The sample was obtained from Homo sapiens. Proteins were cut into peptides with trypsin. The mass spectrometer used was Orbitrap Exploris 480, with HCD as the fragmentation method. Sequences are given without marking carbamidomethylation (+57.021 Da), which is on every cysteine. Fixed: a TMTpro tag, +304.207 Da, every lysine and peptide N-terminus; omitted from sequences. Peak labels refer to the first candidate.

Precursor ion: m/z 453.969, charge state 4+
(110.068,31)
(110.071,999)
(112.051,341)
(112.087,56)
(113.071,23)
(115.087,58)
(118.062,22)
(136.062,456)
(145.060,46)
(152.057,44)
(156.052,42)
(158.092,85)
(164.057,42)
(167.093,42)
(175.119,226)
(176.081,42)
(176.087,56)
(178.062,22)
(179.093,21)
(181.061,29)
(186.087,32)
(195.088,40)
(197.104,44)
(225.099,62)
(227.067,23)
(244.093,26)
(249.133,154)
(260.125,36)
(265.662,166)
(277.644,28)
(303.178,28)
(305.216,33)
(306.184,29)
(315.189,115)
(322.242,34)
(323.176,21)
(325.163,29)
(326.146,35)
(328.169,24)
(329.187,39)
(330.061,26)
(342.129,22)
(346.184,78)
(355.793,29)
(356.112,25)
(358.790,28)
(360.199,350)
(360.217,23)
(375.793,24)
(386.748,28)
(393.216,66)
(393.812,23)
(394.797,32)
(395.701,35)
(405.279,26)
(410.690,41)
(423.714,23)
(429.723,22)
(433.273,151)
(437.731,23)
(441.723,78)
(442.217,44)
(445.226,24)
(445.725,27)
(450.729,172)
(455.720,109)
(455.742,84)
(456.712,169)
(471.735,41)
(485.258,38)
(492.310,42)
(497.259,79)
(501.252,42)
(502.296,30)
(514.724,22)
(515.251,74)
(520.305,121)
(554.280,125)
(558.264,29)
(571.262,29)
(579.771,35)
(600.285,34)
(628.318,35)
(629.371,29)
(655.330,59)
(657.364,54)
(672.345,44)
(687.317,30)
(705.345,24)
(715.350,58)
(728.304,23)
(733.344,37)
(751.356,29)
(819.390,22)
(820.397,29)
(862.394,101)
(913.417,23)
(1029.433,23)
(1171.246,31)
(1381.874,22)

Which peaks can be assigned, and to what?
m/z 175.12: y1
m/z 303.18: y2
m/z 360.20: y3
m/z 497.26: y4
m/z 249.13: y4^2
m/z 554.28: y5
m/z 277.64: y5^2
m/z 655.33: y6
m/z 328.17: y6^2
m/z 913.42: y8
m/z 514.72: y9^2
m/z 433.27: b1
m/z 520.31: b2
m/z 657.36: b3
m/z 329.19: b3^2
m/z 393.22: b4^2
m/z 450.73: b5^2
m/z 515.25: b6^2
m/z 579.77: b7^2
m/z 158.09: y1-NH3
m/z 502.30: b2-H2O
m/z 441.72: b5-H2O^2
m/z 442.22: b5-NH3^2
m/z 571.26: b7-NH3^2
m/z 405.28: a1
m/z 492.31: a2
m/z 629.37: a3
m/z 167.09: int. GH-CO
m/z 186.09: int. GQ
m/z 195.09: int. GH
m/z 197.10: int. SH-CO
m/z 225.10: int. SH
m/z 244.09: int. QD
m/z 110.07: Imm-H
m/z 112.09: Imm-R-NH3
m/z 305.22: whole tag

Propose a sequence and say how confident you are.
QSHQDEETGHGQR (0.99)

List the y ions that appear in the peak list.
y1, y2, y3, y4, y5, y6, y8 and y9.